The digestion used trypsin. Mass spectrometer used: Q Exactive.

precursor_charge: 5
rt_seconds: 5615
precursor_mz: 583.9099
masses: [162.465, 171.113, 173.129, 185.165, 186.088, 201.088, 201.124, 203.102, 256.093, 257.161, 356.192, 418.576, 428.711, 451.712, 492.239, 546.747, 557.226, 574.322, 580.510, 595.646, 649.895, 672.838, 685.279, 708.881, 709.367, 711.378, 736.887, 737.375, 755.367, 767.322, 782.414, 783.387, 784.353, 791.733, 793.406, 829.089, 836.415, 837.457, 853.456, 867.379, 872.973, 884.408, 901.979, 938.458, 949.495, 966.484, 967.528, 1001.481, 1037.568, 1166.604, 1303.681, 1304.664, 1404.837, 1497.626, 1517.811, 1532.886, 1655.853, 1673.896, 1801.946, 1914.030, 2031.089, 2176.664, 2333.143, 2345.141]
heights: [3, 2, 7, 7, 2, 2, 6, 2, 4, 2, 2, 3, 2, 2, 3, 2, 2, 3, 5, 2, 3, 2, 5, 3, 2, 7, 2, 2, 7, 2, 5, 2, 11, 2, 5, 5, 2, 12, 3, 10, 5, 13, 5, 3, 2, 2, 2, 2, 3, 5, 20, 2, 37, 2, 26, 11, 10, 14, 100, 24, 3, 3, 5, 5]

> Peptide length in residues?
A total of 28 residues.

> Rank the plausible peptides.
* QSDKDQVTVIGAGVTLHEALAAHDQLAK (99%)

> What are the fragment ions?
int IG = 171.113; int GAG = 186.088; int EA = 201.088; y(2)-NH3 = 201.124; y(6)++ = 356.192; b(8)++ = 451.712; b(9)-H2O++ = 492.239; b(5)-NH3 = 557.226; y(5) = 574.322; precursor-NH3^5 = 580.510; b(6)-NH3 = 685.279; y(13)++ = 708.881; y(6) = 711.378; y(7) = 782.414; b(7)-NH3 = 784.353; y(8)-NH3 = 836.415; y(16)++ = 837.457; y(8) = 853.456; y(17)++ = 872.973; b(8)-H2O = 884.408; y(9)-NH3 = 949.495; b(19)-H2O++ = 966.484; b(9) = 1001.481; y(10) = 1037.568; y(11) = 1166.604; y(12) = 1303.681; y(14) = 1517.811; y(16) = 1673.896; y(18) = 1801.946

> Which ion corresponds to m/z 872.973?
m/z 872.973, ion y(17)++, the last 17 residues (AGVTLHEALAAHDQLAK), charge 2+.

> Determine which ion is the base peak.
The m/z 1801.946 peak is y(18), meaning the last 18 residues (GAGVTLHEALAAHDQLAK), charge 1+.

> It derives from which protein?
Transketolase (LOC113094719, A0A6P6P4Q0, Carassius auratus), residues 500 to 527.

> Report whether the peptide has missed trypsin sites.
1 missed: after K4.